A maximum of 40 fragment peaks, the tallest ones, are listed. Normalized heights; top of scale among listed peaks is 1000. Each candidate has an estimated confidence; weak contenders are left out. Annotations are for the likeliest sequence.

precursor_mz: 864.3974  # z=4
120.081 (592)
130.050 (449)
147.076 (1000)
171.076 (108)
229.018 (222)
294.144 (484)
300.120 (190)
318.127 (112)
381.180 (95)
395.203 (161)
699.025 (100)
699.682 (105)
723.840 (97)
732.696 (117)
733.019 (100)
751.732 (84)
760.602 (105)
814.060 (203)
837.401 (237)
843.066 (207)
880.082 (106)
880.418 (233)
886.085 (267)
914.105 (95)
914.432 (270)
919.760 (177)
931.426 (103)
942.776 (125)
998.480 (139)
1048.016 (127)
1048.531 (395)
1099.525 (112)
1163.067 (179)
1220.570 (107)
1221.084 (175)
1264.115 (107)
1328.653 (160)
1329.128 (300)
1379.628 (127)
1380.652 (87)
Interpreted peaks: 147.076 = y(1)+ +Q, 294.144 = y(2)+ +F, 381.180 = y(3)+ +S, 395.203 = b(3)+ +KEH, 998.480 = b(19)++, 1048.016 = b(20)++ +V, 699.025 = b(20)+++, 732.696 = b(21)+++ +T, 1163.067 = b(22)++ +E, 1220.570 = b(23)++ +D, 814.060 = b(23)+++, 1264.115 = b(24)++ +S, 843.066 = b(24)+++, 886.085 = b(25)+++ +E, 919.760 = b(26)+++ +T, 130.050 = y(1)-NH3+, 300.120 = internal-SET-H2O, 318.127 = internal-SET, 120.081 = F immonium
Leading candidate: KEHPTTKDITGGSEERGATVTEDSETSTESFQ
Reliability: 90%
Mods: none; Calculated monoisotopic mass: 3453.5656 Da; Mass error: -1.5 ppm; Intensity explained: 59%; Backbone bonds with an ion: 12 of 31; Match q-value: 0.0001; Source protein: Ankyrin-2 (ANK2, Q01484); Protein positions: 2277-2308; Species: Homo sapiens; Residues the ladder does not order: K1-H3, P4-T19, S27-E29

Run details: Sample from Homo sapiens. Sample conditions: material: frontal cortex; clinical group: Alzheimer's disease. The digestion used Lys-N. Run on Orbitrap Eclipse, fragmented with HCD.